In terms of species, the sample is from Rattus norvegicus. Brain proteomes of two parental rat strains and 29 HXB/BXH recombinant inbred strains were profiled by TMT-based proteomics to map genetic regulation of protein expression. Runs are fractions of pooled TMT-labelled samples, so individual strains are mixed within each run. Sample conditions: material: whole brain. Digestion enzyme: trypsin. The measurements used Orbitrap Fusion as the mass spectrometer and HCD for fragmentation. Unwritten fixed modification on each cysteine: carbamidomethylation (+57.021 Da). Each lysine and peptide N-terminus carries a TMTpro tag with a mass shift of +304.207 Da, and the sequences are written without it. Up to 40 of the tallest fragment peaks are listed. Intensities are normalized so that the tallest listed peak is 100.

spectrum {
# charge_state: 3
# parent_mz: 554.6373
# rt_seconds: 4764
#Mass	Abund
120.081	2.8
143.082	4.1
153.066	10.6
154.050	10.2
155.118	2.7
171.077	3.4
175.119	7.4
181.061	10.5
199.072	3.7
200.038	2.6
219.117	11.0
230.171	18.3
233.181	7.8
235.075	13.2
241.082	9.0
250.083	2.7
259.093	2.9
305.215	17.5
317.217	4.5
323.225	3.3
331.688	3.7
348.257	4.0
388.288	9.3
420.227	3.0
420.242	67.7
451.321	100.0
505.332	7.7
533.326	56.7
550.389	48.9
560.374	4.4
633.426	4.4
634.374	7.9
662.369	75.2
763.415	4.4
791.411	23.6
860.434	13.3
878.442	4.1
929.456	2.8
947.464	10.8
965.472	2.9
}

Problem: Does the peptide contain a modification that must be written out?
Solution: Yes, this peptide carries oxidation on M7.

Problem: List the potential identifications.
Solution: DIEESSM(ox)VK (prob. 0.99)

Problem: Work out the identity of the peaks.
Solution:
451.321: y1
662.369: b3
420.242: b1
533.326: b2
550.389: y2
791.411: b4
305.215: cleaved tag
860.434: b5-H2O
235.075: int SM(ox)
947.464: b6-H2O
241.082: int EE-H2O
634.374: a3
505.332: a2
763.415: a4
633.426: y3-CH4SO
878.442: b5
259.093: int EE
965.472: b6

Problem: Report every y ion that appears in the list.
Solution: y1 and y2.

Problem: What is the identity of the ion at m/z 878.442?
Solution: m/z 878.442 is labelled b5, which refers to the first 5 residues (DIEES), charge 1+.

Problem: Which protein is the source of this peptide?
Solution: Neurofilament medium polypeptide (Nefm, P12839), residues 208 to 216.